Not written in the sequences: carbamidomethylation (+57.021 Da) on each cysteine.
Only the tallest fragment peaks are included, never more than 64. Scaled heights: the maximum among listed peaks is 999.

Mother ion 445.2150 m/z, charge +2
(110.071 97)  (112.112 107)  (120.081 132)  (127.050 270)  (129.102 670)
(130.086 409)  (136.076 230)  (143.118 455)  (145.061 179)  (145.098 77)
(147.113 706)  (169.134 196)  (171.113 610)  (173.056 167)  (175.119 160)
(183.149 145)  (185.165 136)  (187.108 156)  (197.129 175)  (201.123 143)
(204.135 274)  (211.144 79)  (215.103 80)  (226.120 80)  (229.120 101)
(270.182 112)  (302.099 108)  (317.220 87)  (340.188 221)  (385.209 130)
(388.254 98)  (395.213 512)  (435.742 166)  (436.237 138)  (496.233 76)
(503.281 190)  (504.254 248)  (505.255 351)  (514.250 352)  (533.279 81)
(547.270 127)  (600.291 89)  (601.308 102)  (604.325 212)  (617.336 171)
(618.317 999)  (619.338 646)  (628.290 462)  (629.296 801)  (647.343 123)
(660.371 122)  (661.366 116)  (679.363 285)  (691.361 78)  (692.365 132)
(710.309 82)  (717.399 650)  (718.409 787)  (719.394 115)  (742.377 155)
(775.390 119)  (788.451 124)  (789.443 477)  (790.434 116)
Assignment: GDVDDALGK
Posterior probability: 0.90
Next best: none found
Modified residues: none
Theoretical neutral mass: 888.4189 Da
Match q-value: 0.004
From protein: ER degradation-enhancing alpha-mannosidase-like protein 3 (Edem3, Q2HXL6)
Position in protein: 95-103
Taxon: Mus musculus
Order not shown by the fragments: G1-D2
Assignments: y6 (618.317) | y1 (147.113) | y1-H2O (129.102) | y1-NH3 (130.086) | y2 (204.135) | y5 (503.281) | a2 (145.061) | b2 (173.056) | y2-NH3 (187.108) | internal DDA (302.099) | y4 (388.254) | y6-H2O (600.291) | y3 (317.220)

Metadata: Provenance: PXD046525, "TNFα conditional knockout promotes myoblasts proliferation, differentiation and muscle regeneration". Sample source (organism): Mus musculus. The study asks how loss of TNFα in muscle affects myoblast differentiation and which proteins in the TNFα pathway change. Primary myoblasts from floxed control and TNFα conditional knockout mice were differentiated for 2 days, and their nuclear and cytoplasmic proteins were profiled separately. Nuclear/cytoplasmic protein kit extraction, sonication, acetone precipitation, trypsin digestion, DTT/IAA; nanoLC (EASY-nLC 1200, 25 cm C18, 90 min gradient) on Orbitrap Exploris 480 with FAIMS (-45/-65 V), DDA top-25 HCD. The sample: material: primary myoblasts; genotype: floxed control (Tnf flox); time: 2 days differentiation; extract: cytoplasmic protein fraction. The digestion used trypsin. Note that the data were acquired on Orbitrap Exploris 480 with HCD fragmentation.